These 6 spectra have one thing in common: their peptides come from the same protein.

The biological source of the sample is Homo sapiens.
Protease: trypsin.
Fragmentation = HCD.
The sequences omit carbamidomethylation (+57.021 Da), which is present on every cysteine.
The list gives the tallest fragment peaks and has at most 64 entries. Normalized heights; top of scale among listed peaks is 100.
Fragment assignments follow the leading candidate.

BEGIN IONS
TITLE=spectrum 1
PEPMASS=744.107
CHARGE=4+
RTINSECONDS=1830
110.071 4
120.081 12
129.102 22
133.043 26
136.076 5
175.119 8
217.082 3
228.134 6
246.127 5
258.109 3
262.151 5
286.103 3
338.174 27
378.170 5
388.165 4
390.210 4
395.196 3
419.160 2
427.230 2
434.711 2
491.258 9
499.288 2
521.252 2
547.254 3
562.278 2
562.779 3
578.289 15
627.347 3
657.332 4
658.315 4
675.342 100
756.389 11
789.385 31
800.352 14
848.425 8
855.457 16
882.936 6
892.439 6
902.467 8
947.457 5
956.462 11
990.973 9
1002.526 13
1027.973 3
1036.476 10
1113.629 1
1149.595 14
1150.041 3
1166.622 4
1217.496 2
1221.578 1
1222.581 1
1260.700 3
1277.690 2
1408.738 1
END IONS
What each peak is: 120.081 (imm(F)) | 133.043 (imm(C(cam))) | 175.119 (y1) | 217.082 (int(ES)) | 228.134 (int(LN)) | 258.109 (int(QE)) | 262.151 (y2) | 338.174 (y6++) | 388.165 (int(CLN)) | 390.210 (y3) | 395.196 (y7++) | 419.160 (int(MTGE)) | 491.258 (y4) | 499.288 (b4) | 578.289 (y5) | 627.347 (b5) | 657.332 (y6-H2O) | 658.315 (y6-NH3) | 675.342 (y6) | 756.389 (b6) | 789.385 (y7) | 848.425 (b14++) | 855.457 (b7) | 882.936 (b15-H2O++) | 902.467 (y8) | 947.457 (b16-H2O++) | 956.462 (b16++) | 1002.526 (b8) | 1027.973 (b17-NH3++) | 1036.476 (b17++) | 1149.595 (b9) | 1150.041 (b19++) | 1277.690 (b10) | 1408.738 (b11)
Likeliest peptide: KLQEQEVFFKMTGESECLNPSTQSR (confidence 99%)

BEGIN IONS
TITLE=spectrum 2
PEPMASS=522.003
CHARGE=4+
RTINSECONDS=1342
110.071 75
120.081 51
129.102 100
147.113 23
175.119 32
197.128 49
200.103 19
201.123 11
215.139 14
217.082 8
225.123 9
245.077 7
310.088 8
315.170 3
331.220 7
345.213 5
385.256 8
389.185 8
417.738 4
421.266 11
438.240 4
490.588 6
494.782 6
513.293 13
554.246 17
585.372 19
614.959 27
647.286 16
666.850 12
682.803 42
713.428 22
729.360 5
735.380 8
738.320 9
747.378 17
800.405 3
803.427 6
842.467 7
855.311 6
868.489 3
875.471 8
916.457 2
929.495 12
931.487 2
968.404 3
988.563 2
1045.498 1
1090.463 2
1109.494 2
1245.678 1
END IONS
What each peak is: 110.071 (imm(H)) | 129.102 (y1-H2O) | 147.113 (y1) | 215.139 (a2) | 225.123 (b2-H2O) | 438.240 (y6++) | 490.588 (y11+++) | 494.782 (y7++) | 614.959 (y14+++) | 666.850 (y10++) | 735.380 (y11++) | 747.378 (y5) | 875.471 (y6) | 968.404 (b8) | 988.563 (y7)
Likeliest peptide: ELDEEHSQELKEWREK (confidence 99%)

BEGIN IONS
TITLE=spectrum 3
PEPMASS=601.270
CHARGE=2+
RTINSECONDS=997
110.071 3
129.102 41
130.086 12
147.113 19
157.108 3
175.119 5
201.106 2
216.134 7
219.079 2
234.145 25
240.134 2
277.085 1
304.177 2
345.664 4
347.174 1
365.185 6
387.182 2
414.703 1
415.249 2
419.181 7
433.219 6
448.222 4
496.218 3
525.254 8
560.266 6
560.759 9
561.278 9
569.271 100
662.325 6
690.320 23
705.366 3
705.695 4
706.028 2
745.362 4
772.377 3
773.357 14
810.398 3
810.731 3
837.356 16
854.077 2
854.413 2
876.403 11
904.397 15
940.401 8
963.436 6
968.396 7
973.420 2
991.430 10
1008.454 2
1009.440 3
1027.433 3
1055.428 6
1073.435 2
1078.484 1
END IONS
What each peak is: 129.102 (y1-H2O) | 130.086 (y1-NH3) | 147.113 (y1) | 216.134 (y2-H2O) | 234.145 (y2) | 304.177 (b2) | 345.664 (b5++) | 347.174 (y3-H2O) | 365.185 (y3) | 419.181 (b6++) | 433.219 (b3) | 448.222 (y4-CH4SO) | 561.278 (b4) | 569.271 (precursor-CH4SO++) | 662.325 (a5) | 690.320 (b5) | 773.357 (b6-CH4SO) | 837.356 (b6) | 904.397 (b7-CH4SO) | 940.401 (a7) | 968.396 (b7) | 991.430 (b8-CH4SO) | 1027.433 (a8) | 1055.428 (b8)
Likeliest peptide: RFEQEM[Oxidation]MSK (confidence 99%)

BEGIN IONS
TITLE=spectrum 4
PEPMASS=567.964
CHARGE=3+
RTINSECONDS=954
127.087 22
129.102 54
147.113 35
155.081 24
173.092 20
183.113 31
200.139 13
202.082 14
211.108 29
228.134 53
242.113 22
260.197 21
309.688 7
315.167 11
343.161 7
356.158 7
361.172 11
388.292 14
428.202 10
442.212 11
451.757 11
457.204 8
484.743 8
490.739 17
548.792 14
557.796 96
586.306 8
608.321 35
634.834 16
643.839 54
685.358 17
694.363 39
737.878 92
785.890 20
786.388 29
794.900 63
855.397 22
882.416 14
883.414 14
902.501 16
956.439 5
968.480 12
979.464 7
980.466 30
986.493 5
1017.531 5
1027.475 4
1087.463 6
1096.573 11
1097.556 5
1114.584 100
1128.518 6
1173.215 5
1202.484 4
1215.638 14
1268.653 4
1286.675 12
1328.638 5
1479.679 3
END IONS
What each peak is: 129.102 (y1-H2O) | 147.113 (y1) | 155.081 (int(TA-H2O)) | 173.092 (int(TA)) | 200.139 (a2) | 202.082 (int(NS)) | 211.108 (b2-NH3) | 228.134 (b2) | 260.197 (y2) | 315.167 (b3) | 361.172 (int(STAT)) | 388.292 (y3) | 451.757 (y7++) | 548.792 (y9-H2O++) | 557.796 (y9++) | 608.321 (y10++) | 634.834 (y11-H2O++) | 643.839 (y11++) | 685.358 (b7) | 694.363 (y12++) | 737.878 (y13++) | 785.890 (y14-H2O++) | 786.388 (y14-NH3++) | 794.900 (y14++) | 902.501 (y7) | 1017.531 (y8) | 1096.573 (y9-H2O) | 1097.556 (y9-NH3) | 1114.584 (y9) | 1215.638 (y10) | 1268.653 (y11-H2O) | 1286.675 (y11)
Likeliest peptide: INSTATPDQDRDKIK (confidence 99%)

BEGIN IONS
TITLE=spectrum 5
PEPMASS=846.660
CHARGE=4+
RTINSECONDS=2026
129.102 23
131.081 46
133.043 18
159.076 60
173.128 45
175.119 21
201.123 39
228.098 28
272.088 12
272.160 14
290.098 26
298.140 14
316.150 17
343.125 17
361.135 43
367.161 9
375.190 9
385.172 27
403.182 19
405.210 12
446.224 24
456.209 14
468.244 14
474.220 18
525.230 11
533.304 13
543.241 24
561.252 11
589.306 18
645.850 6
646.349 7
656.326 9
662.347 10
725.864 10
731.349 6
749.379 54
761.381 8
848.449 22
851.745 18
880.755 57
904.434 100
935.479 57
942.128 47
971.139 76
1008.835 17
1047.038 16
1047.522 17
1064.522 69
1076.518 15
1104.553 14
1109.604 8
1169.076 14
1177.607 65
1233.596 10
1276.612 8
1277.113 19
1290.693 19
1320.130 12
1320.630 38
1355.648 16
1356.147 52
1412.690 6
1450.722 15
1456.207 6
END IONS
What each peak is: 131.081 (a2) | 133.043 (imm(C(cam))) | 159.076 (b2) | 173.128 (int(LS-CO)) | 175.119 (y1) | 201.123 (int(LS)) | 228.098 (b3-H2O) | 272.088 (int(SSD-H2O)) | 272.160 (int(SIA)) | 290.098 (int(SSD)) | 298.140 (int(SDL-H2O)) | 316.150 (int(SDL)) | 343.125 (b4-H2O) | 361.135 (b4) | 375.190 (y6++) | 403.182 (int(SSDL)) | 405.210 (y3) | 446.224 (a5) | 456.209 (b5-H2O) | 468.244 (y8++) | 474.220 (b5) | 533.304 (y4) | 543.241 (b6-H2O) | 561.252 (b6) | 589.306 (y10++) | 645.850 (y11++) | 646.349 (y11++ iso1) | 656.326 (b7-H2O) | 662.347 (y5) | 725.864 (y12++) | 749.379 (y6) | 761.381 (y13++) | 848.449 (y7) | 935.479 (y8) | 1064.522 (y9) | 1177.607 (y10) | 1276.612 (y22++) | 1277.113 (y22++ iso1) | 1290.693 (y11) | 1320.130 (y23++) | 1320.630 (y23++ iso1) | 1355.648 (y24++) | 1450.722 (y12)
Likeliest peptide: ASSDLSIASSEEDKLSQNACILESVSEKTER (confidence 99%)

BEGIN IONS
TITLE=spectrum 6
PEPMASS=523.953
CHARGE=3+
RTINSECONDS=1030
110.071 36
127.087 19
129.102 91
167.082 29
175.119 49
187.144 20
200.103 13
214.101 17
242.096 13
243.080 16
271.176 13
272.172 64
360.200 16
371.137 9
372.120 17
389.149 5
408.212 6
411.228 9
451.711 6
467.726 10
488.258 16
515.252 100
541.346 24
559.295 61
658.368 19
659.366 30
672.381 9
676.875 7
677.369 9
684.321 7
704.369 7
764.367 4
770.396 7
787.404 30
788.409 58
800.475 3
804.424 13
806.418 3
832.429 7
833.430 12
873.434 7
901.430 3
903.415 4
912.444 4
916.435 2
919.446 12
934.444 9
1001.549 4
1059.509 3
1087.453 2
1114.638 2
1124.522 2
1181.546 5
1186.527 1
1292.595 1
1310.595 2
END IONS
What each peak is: 175.119 (y1) | 200.103 (b2) | 559.295 (y4) | 672.381 (y5) | 676.875 (y11-H2O++) | 677.369 (y11-NH3++) | 800.475 (y6) | 1001.549 (y8) | 1114.638 (y9)
Likeliest peptide: AQQQLNSKLQQQR (confidence 99%)

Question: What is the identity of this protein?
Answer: STE20-like serine/threonine-protein kinase (SLK, Q9H2G2).

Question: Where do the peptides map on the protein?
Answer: ASSDLSIASSEEDKLSQNACILESVSEKTER (339-369), AQQQLNSKLQQQR (844-856), RFEQEMMSK (862-870), INSTATPDQDRDKIK (1092-1106), ELDEEHSQELKEWREK (1166-1181), KLQEQEVFFKMTGESECLNPSTQSR (1196-1220).

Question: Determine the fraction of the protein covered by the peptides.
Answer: 109 of its 1235 residues (9%).